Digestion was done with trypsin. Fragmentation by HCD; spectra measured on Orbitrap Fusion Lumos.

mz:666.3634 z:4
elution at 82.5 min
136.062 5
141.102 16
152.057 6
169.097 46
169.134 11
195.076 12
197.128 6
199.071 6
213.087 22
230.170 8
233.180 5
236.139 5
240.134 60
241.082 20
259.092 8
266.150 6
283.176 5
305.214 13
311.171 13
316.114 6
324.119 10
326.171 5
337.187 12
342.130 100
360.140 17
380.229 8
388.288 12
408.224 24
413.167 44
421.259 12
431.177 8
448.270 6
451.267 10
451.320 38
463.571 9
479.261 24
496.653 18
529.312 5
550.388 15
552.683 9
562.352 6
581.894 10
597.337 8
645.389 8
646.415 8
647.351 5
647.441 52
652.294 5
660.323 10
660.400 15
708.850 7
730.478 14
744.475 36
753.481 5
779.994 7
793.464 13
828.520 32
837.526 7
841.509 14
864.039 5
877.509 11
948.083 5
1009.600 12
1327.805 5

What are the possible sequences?
(ac)-SETAPAAPAAPAPVEK(tmtpro)T(ph)PVK(tmtpro)
Assignment confidence: high

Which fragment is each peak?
{"342.130": "b3-H2O", "240.134": "internal APA", "647.441": "y3", "169.097": "internal AP", "413.167": "b4-H2O", "451.320": "y1", "744.475": "y8-H3PO4 2+", "828.520": "y10-H3PO4 2+", "408.224": "internal PAAPA", "479.261": "internal PAAPAA", "241.082": "b2-H2O", "360.140": "b3", "141.102": "internal AP-CO", "550.388": "y2", "730.478": "y4-H3PO4", "793.464": "y8 2+", "305.214": "intact tag", "311.171": "internal APAA", "337.187": "internal PAAP", "169.134": "internal PV-CO", "877.509": "y10 2+", "581.894": "y5-H3PO4 2+", "646.415": "y6-H3PO4 2+", "431.177": "b4", "259.092": "b2", "779.994": "y9-H3PO4 2+", "197.128": "internal PV", "266.150": "internal PAP", "562.352": "internal EK(tmtpro)", "529.312": "y8 3+", "948.083": "y13-H3PO4 2+", "652.294": "b7-H2O", "864.039": "y11-H3PO4 2+", "326.171": "internal PVE"}

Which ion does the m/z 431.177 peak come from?
m/z 431.177 = b4; the first 4 residues (SETA), charge 1+.